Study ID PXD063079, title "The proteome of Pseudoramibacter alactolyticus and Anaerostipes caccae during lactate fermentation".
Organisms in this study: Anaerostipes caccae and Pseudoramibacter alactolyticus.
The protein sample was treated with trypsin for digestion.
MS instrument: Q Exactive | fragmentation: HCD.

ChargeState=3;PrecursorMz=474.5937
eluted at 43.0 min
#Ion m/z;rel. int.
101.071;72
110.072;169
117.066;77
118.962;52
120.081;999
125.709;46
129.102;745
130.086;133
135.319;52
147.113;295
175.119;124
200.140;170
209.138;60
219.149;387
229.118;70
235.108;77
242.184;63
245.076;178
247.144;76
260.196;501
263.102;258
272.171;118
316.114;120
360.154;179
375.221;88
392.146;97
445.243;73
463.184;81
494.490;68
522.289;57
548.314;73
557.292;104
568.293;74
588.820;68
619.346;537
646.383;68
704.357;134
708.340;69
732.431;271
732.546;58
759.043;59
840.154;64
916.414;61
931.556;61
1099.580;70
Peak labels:
147.113	y1 +K
260.196	y2 +L
375.221	y3 +D
522.289	y4 +F
619.346	y5 +P
732.431	y6 +L
931.556	y8 +AK
247.144	b2 +VF
129.102	y1-H2O
130.086	y1-NH3
242.184	y2-H2O
219.149	a2
200.140	int(AK)
229.118	int(DL)
235.108	int(FD-CO)
245.076	int(DE)
263.102	int(FD)
316.114	int(DEA)
360.154	int(PFD)
392.146	int(FDE)
463.184	int(FDEA)
120.081	F immonium
Leading candidate: VFDEAKLPFDLK, 99%
PTMs: none
Formula: C68H104N14O19
Bonds covered: 8 of 11
Organism: Pseudoramibacter alactolyticus
Observed mass: 1420.759 Da